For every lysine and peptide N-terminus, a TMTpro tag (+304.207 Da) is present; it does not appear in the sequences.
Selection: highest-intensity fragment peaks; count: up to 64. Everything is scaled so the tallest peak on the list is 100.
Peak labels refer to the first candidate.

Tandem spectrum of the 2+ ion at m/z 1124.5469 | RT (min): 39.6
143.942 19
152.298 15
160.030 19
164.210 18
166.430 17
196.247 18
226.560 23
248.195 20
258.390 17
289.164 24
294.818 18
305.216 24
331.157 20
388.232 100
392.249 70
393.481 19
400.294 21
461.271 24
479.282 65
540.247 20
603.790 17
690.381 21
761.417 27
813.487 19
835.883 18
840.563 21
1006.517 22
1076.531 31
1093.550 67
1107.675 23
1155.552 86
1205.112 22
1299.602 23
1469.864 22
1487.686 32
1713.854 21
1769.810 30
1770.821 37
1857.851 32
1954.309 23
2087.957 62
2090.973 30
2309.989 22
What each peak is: 289.164 -> y3, 388.232 -> y4, 1155.552 -> y12, 1299.602 -> y14, 1487.686 -> y16, 1769.810 -> y20, 392.249 -> b1, 479.282 -> b2, 690.381 -> b5, 761.417 -> b6, 1006.517 -> b9, 1093.550 -> b10, 461.271 -> b2-H2O, 305.216 -> intact tag, 1770.821 -> y20+i
Proposed peptide: SSPGGASTGSPGPGSQEDVGGR
Confidence in the match: 90%
Runners-up: none found
Modified residues: only the fixed ones
Chemical formula: C84[13C]7H147N27[15N]2O37
Precursor mass error: +4.6 ppm
Bonds covered: 9 of 21
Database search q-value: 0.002
Source protein: Microtubule cross-linking factor 1 (Mtcl1, Q3UHU5)
Residues: 276-297
Organism: Mus musculus
Stretches of unproven order: P3-G5, S7-T8, P11-D18, G20-R22

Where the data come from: organism=Mus musculus. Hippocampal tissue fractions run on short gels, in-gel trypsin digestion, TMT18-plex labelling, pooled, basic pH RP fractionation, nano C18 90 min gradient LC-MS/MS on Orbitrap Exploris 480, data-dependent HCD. Experimental condition: run type: fraction series; material: hippocampus; fraction: 20. The peptides come from proteins digested with trypsin. Setup: Orbitrap Exploris 480, HCD.